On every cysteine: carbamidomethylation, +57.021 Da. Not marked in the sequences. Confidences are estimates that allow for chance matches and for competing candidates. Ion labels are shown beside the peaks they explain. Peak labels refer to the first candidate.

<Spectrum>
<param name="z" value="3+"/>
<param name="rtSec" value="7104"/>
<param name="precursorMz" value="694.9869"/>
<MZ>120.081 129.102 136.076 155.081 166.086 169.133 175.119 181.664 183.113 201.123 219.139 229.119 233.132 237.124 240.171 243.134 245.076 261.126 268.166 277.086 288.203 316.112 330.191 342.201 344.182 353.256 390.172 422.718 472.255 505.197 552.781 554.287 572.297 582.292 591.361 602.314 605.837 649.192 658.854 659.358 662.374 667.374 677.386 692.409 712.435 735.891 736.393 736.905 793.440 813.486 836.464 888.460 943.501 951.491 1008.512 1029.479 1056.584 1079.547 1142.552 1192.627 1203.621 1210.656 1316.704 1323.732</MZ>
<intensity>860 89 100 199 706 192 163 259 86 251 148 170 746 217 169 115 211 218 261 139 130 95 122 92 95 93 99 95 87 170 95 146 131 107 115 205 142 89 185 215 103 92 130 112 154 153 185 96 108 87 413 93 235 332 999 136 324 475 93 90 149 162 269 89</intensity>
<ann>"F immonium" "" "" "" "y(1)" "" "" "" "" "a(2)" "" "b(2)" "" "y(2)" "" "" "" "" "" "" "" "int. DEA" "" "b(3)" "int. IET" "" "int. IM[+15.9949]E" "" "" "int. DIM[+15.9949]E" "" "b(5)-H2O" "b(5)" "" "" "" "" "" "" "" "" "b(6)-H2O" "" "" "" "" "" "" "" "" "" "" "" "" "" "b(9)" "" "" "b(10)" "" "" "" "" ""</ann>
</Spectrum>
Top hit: EVIETLDNDIM[+15.9949]ELDEAAF (fairly high)
Formula: C89H139N19O36S; Bonds covered: 7 of 17; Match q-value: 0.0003; Measured neutral mass: 2081.939 Da; Residues whose order the peaks leave open: E1-V2, E4-T5, L6-D9, M11-A16

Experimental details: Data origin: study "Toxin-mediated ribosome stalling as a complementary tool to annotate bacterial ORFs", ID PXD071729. The biological material was derived from Mycobacterium tuberculosis H37Rv. Enzymatic digestion was performed using trypsin. The mass spectrometer used for acquisition was Orbitrap Eclipse.